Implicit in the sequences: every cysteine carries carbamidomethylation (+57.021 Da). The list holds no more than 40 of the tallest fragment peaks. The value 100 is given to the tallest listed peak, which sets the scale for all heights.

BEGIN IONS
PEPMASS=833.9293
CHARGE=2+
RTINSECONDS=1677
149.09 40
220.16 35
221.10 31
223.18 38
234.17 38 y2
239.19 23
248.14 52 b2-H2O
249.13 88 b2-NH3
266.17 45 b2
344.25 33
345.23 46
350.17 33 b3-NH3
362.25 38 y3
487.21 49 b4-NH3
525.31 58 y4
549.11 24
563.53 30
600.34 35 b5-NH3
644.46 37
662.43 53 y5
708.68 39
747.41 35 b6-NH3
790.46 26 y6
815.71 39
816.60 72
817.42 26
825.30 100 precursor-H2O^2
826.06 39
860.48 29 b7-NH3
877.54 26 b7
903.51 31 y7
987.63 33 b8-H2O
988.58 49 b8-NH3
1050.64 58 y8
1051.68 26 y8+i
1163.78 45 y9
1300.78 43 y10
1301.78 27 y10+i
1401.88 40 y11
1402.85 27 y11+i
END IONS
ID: QHTHLFLQHYQSK (very strong)
Chemical formula: C76H111N23O20 | Explained intensity: 66% | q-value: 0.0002 | Protein match: ATP synthase subunit alpha, mitochondrial (Tb427.07.7420, Q9GS23) | Location: 548-560 | Residues the ladder does not order: Q1-H2, S12-K13

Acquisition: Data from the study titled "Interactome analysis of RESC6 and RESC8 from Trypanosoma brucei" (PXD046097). Organism of origin: Trypanosoma brucei. Conditions of this sample: strain: procyclic form 29-13; material: mitochondrial extract; extract: streptavidin pulldown of biotinylated proteins; genotype: RESC8-TurboID, RESC14 RNAi. Protease for the digest: trypsin. Fragmentation by HCD; spectra measured on Orbitrap Fusion Lumos. Fragment masses are of low resolution, good to about 0.5 m/z.